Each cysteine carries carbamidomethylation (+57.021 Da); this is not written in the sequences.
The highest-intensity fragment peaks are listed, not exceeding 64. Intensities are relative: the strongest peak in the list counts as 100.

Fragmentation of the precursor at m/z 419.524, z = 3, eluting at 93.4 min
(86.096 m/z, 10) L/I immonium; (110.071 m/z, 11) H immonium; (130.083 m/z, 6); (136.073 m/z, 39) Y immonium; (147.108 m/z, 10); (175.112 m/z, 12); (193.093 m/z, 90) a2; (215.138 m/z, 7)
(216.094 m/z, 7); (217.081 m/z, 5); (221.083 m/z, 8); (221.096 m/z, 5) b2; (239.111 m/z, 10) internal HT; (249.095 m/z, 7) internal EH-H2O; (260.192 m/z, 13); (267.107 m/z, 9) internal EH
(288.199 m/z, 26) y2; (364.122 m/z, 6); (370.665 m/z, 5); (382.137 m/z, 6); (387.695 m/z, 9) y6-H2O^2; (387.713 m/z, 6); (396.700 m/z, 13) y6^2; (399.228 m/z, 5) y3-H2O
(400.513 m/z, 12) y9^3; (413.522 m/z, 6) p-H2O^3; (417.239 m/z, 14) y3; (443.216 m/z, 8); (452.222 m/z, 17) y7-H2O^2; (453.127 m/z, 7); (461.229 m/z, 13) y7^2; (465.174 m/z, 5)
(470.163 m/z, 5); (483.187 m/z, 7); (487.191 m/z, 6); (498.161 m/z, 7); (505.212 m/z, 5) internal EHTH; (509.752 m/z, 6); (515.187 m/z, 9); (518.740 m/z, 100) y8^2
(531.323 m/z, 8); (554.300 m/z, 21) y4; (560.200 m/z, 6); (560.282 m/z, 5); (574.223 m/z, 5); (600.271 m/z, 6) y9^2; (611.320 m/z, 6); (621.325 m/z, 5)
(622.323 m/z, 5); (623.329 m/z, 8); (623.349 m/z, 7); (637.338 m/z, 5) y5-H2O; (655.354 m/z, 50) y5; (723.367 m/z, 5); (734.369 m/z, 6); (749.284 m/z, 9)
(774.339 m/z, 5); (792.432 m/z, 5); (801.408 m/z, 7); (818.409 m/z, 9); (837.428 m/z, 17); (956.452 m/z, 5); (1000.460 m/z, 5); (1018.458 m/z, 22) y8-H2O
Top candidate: GYDEHTHELR
Confidence: 0.99
PTMs: none | Formula: C53H77N17O19 | Matched intensity: 64% | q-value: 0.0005 | Measured neutral mass: 1255.550 Da | Order taken from the database: L9-R10

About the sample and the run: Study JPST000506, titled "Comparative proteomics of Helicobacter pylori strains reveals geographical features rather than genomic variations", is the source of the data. Sample conditions: organism: Helicobacter pylori. Enzymatic digestion was performed using trypsin.